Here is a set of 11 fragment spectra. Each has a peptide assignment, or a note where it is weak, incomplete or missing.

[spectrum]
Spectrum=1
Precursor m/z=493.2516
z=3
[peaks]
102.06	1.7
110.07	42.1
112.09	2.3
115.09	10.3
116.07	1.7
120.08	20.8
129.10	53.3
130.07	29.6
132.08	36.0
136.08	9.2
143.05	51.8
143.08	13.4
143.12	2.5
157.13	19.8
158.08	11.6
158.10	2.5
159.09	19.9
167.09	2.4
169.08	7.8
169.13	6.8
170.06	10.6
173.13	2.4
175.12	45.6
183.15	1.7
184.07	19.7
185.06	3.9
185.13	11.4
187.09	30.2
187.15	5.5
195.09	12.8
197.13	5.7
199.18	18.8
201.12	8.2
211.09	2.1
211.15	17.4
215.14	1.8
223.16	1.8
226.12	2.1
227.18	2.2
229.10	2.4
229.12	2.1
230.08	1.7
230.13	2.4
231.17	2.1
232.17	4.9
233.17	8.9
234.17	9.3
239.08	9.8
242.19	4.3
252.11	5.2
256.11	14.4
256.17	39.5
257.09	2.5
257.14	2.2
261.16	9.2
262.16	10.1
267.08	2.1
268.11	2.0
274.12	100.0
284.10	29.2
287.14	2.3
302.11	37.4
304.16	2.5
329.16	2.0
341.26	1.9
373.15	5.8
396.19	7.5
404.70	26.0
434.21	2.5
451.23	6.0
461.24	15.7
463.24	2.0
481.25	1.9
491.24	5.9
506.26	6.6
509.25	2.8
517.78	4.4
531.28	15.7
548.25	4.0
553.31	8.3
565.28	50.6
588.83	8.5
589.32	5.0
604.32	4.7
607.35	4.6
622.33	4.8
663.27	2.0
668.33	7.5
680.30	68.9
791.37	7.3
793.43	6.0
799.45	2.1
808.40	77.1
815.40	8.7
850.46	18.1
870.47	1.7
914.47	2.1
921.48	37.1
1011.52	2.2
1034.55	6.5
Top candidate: DWAALIKDNFER, confident
Formula: C67H100N18O20
Monoisotopic mass: 1476.7361 Da
Explained intensity: 55%
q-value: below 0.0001
Protein match: Glycogen debranching enzyme (NCU00743, Q7SED5)
Order not shown by the fragments: D1-W2
What each peak is: 102.06 E immonium; 112.09 R-NH3 immonium; 115.09 int(AA-CO); 120.08 F immonium; 143.08 int(AA); 157.13 int(AL-CO); 158.10 y1-NH3; 159.09 W immonium; 175.12 y1; 185.13 int(AL); 199.18 int(LI-CO); 226.12 y3^2; 227.18 int(LI); 230.08 int(DN); 242.19 int(IK); 256.17 int(AAL); 274.12 a2; 284.10 b2-H2O; 287.14 y2-NH3; 302.11 b2; 304.16 y2; 329.16 int(WAA); 373.15 b3; 396.19 y6-NH3^2; 404.70 y6^2; 434.21 y3-NH3; 451.23 y3; 461.24 y7^2; 517.78 y8^2; 548.25 y4-NH3; 553.31 y9^2; 565.28 y4; 588.83 y10^2; 663.27 y5-NH3; 680.30 y5; 791.37 y6-NH3; 808.40 y6; 921.48 y7

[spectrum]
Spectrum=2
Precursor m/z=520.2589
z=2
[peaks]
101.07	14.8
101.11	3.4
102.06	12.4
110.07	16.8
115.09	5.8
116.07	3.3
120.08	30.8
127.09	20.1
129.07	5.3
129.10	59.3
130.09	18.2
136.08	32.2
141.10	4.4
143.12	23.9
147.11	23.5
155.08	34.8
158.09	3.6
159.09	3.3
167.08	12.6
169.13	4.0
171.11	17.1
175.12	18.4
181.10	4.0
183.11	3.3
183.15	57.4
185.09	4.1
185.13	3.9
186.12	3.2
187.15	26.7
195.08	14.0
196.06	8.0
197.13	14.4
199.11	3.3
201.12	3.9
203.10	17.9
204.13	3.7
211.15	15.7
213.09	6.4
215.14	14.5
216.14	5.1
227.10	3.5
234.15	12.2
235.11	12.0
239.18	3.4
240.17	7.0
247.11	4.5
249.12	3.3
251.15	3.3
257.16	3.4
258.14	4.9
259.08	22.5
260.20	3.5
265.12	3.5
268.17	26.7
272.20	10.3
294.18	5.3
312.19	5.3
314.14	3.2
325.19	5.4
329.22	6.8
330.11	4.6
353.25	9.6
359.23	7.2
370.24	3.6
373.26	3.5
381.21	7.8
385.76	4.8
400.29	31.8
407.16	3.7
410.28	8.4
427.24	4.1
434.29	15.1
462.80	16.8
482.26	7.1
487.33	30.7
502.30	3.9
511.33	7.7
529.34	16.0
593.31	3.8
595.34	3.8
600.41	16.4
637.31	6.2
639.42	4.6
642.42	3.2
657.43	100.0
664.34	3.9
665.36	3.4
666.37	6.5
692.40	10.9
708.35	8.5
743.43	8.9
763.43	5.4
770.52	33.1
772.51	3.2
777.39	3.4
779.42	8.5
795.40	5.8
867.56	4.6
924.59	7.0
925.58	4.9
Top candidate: EM(+15.99)APLTFSK, probable
Formula: C46H74N10O15S
Monoisotopic mass: 1038.5056 Da
Explained intensity: 20%
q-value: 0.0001
Protein match: Probable enoyl-CoA hydratase, mitochondrial (NCU06448, Q7RYW9)
Order not shown by the fragments: E1-M2
What each peak is: 101.11 K immonium; 102.06 a1; 120.08 F immonium; 129.10 y1-H2O; 130.09 y1-NH3; 147.11 y1; 213.09 b2-CH4SO; 234.15 y2; 259.08 b2-H2O; 330.11 b3-H2O; 381.21 y3; 482.26 y4; 595.34 y5; 692.40 y6; 763.43 y7

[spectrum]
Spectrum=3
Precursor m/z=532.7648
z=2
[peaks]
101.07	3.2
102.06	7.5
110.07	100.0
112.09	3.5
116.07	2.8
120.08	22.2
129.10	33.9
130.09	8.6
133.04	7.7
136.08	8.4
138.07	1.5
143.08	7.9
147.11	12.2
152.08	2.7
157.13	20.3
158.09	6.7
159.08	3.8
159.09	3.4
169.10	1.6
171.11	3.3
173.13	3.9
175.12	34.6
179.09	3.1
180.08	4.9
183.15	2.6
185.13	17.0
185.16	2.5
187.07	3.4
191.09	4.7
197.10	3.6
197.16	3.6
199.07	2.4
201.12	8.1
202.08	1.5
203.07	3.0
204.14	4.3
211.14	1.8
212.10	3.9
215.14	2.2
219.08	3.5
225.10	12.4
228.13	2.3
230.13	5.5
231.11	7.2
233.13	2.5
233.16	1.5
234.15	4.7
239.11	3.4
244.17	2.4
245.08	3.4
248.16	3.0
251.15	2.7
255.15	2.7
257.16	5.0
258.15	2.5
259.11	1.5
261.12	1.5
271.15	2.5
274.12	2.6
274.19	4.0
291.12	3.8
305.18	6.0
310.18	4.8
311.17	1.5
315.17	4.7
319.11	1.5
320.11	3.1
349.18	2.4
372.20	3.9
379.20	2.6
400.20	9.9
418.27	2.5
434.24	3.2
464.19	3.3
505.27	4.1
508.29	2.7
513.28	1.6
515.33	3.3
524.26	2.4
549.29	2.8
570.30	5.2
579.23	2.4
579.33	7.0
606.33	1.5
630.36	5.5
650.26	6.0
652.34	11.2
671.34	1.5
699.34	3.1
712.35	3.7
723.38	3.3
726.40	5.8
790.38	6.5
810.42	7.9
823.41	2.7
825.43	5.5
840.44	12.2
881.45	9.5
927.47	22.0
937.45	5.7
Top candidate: HSNFASFVR, confident
Formula: C48H69N15O13
Monoisotopic mass: 1063.5199 Da
Explained intensity: 38%
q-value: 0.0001
Protein match: Transcription factor (rrg-2, Q7S471)
Order not shown by the fragments: S6-F7
What each peak is: 110.07 H immonium; 112.09 R-NH3 immonium; 120.08 F immonium; 158.09 y1-NH3; 175.12 y1; 197.10 a2; 225.10 b2; 257.16 y2-NH3; 274.19 y2; 508.29 y4; 524.26 p-NH3^2; 579.33 y5; 726.40 y6; 823.41 y7-NH3; 840.44 y7; 927.47 y8

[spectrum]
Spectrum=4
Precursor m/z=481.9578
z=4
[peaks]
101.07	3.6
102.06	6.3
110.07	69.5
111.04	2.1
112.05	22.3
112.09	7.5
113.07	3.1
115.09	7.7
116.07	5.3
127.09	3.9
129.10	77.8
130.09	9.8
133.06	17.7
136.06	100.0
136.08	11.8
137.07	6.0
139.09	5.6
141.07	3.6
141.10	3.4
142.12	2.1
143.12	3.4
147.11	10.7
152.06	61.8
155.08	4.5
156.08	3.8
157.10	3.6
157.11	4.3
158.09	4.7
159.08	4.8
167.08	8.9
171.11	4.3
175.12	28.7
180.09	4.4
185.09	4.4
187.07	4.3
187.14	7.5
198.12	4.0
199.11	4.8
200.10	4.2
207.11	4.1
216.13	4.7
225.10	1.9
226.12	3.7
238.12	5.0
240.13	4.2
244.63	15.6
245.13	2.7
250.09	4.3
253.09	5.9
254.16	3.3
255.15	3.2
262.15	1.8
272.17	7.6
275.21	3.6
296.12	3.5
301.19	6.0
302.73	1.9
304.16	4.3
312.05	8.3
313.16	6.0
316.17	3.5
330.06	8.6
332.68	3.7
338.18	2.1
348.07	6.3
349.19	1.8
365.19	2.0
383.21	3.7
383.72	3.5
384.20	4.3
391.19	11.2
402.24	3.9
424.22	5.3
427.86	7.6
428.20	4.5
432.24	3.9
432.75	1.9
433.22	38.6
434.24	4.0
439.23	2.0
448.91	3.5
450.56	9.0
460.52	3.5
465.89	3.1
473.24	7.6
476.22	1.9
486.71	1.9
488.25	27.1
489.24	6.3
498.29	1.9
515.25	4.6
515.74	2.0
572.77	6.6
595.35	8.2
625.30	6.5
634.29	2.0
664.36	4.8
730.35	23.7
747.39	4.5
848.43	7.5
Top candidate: SKESS(+79.97)PEKTMDHPSER, likely; SKES(+79.97)SPEKTMDHPSER, unlikely
Protein match: BRCT domain-containing protein (NCU02068, V5INV9)
What each peak is, assuming the first: 102.06 E immonium; 110.07 H immonium; 112.09 R-NH3 immonium; 157.11 y1-H2O; 158.09 y1-NH3; 175.12 y1; 198.12 b2-H2O; 199.11 b2-NH3; 216.13 b2; 244.63 y4^2; 304.16 y2; 313.16 y5^2; 391.19 y3; 476.22 int(KTMD); 486.71 y8^2; 488.25 y4; 625.30 y5

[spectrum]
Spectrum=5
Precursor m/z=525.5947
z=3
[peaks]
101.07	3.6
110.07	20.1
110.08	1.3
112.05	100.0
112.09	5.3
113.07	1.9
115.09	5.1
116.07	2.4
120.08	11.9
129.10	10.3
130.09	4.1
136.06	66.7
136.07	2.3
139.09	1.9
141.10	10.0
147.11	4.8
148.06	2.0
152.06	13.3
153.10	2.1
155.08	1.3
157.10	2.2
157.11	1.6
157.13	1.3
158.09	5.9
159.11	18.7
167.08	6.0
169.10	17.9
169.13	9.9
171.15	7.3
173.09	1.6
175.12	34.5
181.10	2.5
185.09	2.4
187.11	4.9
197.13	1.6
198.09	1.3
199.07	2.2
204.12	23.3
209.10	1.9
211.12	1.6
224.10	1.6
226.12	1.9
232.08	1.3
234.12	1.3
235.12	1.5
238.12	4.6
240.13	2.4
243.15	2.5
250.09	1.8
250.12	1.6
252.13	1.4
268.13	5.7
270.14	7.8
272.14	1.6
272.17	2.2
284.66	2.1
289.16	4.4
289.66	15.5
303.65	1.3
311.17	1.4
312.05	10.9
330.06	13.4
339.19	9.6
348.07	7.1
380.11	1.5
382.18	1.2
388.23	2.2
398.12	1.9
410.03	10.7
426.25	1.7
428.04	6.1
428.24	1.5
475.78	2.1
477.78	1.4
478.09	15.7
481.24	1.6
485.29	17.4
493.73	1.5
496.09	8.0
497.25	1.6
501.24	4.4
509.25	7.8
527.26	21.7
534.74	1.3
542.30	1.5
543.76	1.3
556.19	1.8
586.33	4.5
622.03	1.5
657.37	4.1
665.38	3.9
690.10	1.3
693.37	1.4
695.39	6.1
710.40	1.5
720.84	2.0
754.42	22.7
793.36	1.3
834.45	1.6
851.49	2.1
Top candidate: AREST(+79.97)PVPATPAAAR, likely; ARES(+79.97)TPVPATPAAAR, unlikely
Protein match: S-adenosyl-L-methionine-dependent methyltransferase (NCU05842, Q7S5K1)
What each peak is, assuming the first: 112.09 R-NH3 immonium; 157.11 y1-H2O; 158.09 y1-NH3; 175.12 y1; 211.12 b2-NH3; 243.15 y5^2; 284.66 y6-H2O^2; 388.23 y4; 475.78 y10^2; 485.29 y5; 527.26 b5-H3PO4; 586.33 y6; 657.37 y7; 754.42 y8

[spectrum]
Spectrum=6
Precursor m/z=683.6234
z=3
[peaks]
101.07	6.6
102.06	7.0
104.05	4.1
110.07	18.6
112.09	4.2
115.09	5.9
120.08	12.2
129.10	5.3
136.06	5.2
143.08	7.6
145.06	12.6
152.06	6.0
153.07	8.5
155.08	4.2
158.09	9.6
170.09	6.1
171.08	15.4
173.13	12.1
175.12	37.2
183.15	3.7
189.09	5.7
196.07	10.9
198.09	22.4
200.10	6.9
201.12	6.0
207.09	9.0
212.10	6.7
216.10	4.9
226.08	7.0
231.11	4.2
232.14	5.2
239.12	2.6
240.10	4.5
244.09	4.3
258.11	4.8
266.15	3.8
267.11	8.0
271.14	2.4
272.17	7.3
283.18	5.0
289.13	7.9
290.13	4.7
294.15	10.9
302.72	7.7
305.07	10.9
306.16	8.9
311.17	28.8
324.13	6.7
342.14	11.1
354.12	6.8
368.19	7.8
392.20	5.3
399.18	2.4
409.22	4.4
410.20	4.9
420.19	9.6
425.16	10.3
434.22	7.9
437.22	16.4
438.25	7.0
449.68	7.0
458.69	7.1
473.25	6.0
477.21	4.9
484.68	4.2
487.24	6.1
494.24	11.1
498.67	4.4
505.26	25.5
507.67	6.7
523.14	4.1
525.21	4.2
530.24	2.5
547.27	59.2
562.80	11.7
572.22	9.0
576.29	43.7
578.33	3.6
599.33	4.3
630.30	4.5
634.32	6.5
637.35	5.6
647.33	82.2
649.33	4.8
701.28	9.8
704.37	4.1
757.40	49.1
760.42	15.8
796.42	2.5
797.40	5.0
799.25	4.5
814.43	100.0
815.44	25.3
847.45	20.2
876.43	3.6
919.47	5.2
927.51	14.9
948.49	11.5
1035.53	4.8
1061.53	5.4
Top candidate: S(+79.97)HM(+15.99)AFENTSTSIAAAQMR, confident
Formula: C80H130N25O32PS2
Monoisotopic mass: 2047.8493 Da
Explained intensity: 38%
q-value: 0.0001
Protein match: UTP--glucose-1-phosphate uridylyltransferase (NCU02797, Q7SEL5)
Order not shown by the fragments: S1-H2, M3-A4, F5-E6, N7-T8
What each peak is: 101.07 Q immonium; 102.06 E immonium; 104.05 M immonium; 110.07 H immonium; 112.09 R-NH3 immonium; 120.08 F immonium; 158.09 y1-NH3; 175.12 y1; 207.09 b2-H3PO4; 271.14 int(AAQ); 289.13 y2-NH3; 305.07 b2; 306.16 y2; 354.12 b3-H3PO4; 425.16 b4-H3PO4; 434.22 y3; 458.69 b8-H3PO4^2; 487.24 y4-H2O; 498.67 b8-H2O^2; 505.26 y4; 507.67 b8^2; 523.14 b4; 572.22 b5-H3PO4; 576.29 y5; 630.30 y6-NH3; 647.33 y6; 701.28 b6-H3PO4; 760.42 y7; 799.25 b6; 847.45 y8; 948.49 y9; 1035.53 y10

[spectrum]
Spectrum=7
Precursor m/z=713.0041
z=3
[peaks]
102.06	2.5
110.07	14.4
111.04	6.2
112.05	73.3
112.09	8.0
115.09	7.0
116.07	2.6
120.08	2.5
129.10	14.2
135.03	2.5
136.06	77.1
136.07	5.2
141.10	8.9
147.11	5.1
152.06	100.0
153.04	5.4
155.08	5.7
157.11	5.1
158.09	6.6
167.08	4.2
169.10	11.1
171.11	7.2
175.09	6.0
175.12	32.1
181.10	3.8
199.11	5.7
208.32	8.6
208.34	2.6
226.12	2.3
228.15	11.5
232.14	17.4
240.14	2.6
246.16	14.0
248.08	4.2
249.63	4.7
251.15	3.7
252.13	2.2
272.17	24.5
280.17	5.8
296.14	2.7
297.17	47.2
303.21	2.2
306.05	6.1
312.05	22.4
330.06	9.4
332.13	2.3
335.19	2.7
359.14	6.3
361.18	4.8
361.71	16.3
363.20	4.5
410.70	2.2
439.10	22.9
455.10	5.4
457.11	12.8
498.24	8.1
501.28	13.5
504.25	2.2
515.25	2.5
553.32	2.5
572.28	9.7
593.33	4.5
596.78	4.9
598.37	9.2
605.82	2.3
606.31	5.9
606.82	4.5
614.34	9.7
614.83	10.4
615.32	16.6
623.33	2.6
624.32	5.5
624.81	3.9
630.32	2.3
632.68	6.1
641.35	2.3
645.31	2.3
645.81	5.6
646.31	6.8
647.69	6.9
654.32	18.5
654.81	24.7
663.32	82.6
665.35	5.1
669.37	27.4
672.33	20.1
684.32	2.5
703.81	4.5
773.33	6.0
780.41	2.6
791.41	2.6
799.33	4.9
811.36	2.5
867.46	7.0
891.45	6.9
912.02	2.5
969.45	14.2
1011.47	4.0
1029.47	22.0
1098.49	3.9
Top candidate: TSS(+79.97)PLSKTDSDAPTPAPAASR, possible; TS(+79.97)SPLSKTDSDAPTPAPAASR, unlikely; T(+79.97)SSPLSKTDSDAPTPAPAASR, unlikely
What each peak is, assuming the first: 112.09 R-NH3 immonium; 157.11 y1-H2O; 158.09 y1-NH3; 175.12 y1; 251.15 y5^2; 335.19 y7^2; 501.28 y5; 669.37 y7; 867.46 y9; 891.45 y18^2

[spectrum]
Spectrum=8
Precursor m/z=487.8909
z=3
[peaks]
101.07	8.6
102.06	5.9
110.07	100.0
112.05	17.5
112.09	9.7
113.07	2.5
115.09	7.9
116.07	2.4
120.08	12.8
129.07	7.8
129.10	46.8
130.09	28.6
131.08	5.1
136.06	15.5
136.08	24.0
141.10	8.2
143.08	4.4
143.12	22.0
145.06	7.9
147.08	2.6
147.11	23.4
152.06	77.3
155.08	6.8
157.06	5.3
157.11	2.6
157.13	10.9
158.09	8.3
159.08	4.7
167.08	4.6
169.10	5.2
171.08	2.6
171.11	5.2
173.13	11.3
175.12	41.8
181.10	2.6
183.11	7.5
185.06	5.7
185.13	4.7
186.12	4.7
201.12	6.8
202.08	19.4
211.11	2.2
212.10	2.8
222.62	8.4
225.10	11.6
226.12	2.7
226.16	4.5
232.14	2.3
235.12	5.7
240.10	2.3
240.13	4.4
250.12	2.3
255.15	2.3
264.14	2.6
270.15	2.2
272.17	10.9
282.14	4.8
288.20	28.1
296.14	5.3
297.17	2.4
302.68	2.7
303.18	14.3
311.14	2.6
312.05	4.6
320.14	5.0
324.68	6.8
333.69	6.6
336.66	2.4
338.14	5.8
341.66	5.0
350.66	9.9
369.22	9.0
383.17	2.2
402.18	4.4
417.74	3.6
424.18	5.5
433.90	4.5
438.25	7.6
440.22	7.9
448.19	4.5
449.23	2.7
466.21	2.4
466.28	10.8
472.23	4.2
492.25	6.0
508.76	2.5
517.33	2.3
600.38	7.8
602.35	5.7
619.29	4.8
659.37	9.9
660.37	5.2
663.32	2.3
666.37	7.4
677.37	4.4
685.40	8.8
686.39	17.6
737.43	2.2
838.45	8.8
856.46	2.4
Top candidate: HSAST(+79.97)PHM(+15.99)LSGLK, probable; HSAS(+79.97)TPHM(+15.99)LSGLK, unlikely
Formula: C58H97N18O22PS
Monoisotopic mass: 1460.6483 Da
Explained intensity: 26%
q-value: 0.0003
Protein match: protein-tyrosine-phosphatase (NCU06252, Q7SB61)
Order not shown by the fragments: H1-S2, T5-M8, L9-L12
What each peak is, assuming the first: 110.07 H immonium; 129.10 y1-H2O; 130.09 y1-NH3; 147.11 y1; 225.10 b2; 296.14 b3; 350.66 b7-H3PO4^2; 383.17 b4; 424.18 b8-H3PO4^2; 466.21 b5-H3PO4; 517.33 y5; 619.29 y11^2; 737.43 y7-CH4SO

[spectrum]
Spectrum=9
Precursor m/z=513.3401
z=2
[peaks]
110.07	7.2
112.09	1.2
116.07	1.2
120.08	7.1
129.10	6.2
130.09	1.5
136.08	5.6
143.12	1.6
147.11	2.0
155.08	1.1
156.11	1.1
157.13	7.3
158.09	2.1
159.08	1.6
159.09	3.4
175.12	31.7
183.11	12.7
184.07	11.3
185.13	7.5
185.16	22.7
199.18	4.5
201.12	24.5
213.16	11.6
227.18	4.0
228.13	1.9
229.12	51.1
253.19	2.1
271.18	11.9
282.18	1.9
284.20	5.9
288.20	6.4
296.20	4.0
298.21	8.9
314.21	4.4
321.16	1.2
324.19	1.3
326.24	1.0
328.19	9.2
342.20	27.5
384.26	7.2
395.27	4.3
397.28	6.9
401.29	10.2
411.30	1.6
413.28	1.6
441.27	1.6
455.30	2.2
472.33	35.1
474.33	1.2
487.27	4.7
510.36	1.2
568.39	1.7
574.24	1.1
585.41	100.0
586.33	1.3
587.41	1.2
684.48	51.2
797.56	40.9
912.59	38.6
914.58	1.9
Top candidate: IDLVLALIR, confident
Formula: C48H88N12O12
Monoisotopic mass: 1024.6645 Da
Explained intensity: 86%
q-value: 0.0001
Protein match: Proteasome regulatory particle (rpn-7, Q7RZ97)
Order not shown by the fragments: none
What each peak is: 112.09 R-NH3 immonium; 157.13 int(LA-CO); 158.09 y1-NH3; 175.12 y1; 185.13 int(LA); 185.16 int(LV-CO); 199.18 int(LI-CO); 201.12 a2; 213.16 int(LV); 227.18 int(LI); 229.12 b2; 271.18 y2-NH3; 284.20 int(VLA); 288.20 y2; 298.21 int(LAL); 314.21 a3; 324.19 b3-H2O; 326.24 int(LVL); 328.19 int(DLV); 342.20 b3; 384.26 y3-NH3; 397.28 int(LVLA); 401.29 y3; 411.30 int(LALI); 413.28 a4; 441.27 b4; 455.30 y4-NH3; 472.33 y4; 568.39 y5-NH3; 585.41 y5; 684.48 y6; 797.56 y7; 912.59 y8

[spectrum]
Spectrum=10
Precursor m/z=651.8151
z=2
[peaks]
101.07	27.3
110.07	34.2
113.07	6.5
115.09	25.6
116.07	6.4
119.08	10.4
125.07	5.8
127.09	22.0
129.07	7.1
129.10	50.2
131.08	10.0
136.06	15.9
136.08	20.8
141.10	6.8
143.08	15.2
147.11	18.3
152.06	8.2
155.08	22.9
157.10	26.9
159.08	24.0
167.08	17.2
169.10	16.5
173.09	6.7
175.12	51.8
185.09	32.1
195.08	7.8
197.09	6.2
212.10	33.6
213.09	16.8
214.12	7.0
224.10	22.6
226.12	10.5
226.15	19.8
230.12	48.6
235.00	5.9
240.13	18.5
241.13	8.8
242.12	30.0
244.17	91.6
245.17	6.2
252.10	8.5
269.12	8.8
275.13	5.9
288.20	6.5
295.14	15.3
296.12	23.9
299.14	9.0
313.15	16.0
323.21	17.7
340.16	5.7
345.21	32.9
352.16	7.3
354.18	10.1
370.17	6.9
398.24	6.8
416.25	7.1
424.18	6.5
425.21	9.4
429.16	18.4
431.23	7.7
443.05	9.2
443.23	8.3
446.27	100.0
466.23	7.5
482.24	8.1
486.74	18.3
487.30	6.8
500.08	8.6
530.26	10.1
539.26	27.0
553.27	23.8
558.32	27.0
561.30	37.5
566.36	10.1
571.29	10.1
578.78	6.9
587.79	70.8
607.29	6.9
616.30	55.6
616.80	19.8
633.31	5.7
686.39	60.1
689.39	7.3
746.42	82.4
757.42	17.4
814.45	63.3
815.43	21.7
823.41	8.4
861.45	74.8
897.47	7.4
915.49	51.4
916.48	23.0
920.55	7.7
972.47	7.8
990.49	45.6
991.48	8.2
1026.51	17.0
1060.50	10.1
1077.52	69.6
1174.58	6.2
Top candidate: AGPSEDGKDGTIR, confident
Formula: C52H87N17O22
Monoisotopic mass: 1301.6212 Da
Explained intensity: 40%
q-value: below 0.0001
Protein match: Ferrochelatase (NCU08291, Q7SA94)
Order not shown by the fragments: G10-T11
What each peak is: 101.07 a2; 129.07 b2; 175.12 y1; 224.10 int(GPS-H2O); 226.12 b3; 242.12 int(GPS); 288.20 y2; 295.14 b4-H2O; 313.15 b4; 424.18 b5-H2O; 429.16 int(PSED); 431.23 y8^2; 446.27 y4; 486.74 y9-H2O^2; 530.26 y10-H2O^2; 539.26 y10^2; 561.30 y5; 578.78 y11-H2O^2; 587.79 y11^2; 607.29 y12-H2O^2; 616.30 y12^2; 689.39 y6; 746.42 y7; 861.45 y8; 972.47 y9-H2O; 990.49 y9; 1060.50 y10-NH3; 1077.52 y10; 1174.58 y11

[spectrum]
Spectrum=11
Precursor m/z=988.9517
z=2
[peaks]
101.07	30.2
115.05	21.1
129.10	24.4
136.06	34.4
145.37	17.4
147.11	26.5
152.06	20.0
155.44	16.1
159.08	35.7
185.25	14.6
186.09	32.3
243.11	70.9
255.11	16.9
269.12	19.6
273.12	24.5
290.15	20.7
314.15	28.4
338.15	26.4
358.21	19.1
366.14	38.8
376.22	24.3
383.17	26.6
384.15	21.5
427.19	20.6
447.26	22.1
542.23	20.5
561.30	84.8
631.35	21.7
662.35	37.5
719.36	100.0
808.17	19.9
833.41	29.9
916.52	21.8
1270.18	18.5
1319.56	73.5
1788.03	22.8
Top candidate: SAGGQASVGEDGQNGTGGAGTAK, probable
Formula: C76H125N27O35
Monoisotopic mass: 1975.8831 Da
Explained intensity: 68%
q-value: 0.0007
Protein match: Nucleoporin NUP49/NSP49 (NCU07655, Q7SAX7)
Order not shown by the fragments: S1-A2, Q5-V8, G9-Q13, G20-A22
What each peak is: 101.07 Q immonium; 115.05 int(GG); 129.10 y1-H2O; 147.11 y1; 159.08 b2; 186.09 int(GQ); 243.11 int(QN); 255.11 b4-H2O; 273.12 b4; 314.15 int(AGGQ); 358.21 y4-H2O; 376.22 y4; 383.17 b5-H2O; 384.15 b5-NH3; 447.26 y5; 561.30 y7; 662.35 y8; 719.36 y9; 833.41 y10; 1319.56 y15

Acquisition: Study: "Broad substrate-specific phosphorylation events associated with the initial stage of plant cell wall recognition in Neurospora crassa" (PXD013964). Organism: Neurospora crassa. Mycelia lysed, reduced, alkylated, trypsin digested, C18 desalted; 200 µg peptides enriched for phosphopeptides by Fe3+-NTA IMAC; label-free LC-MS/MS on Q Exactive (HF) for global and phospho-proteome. Proteolysis: trypsin.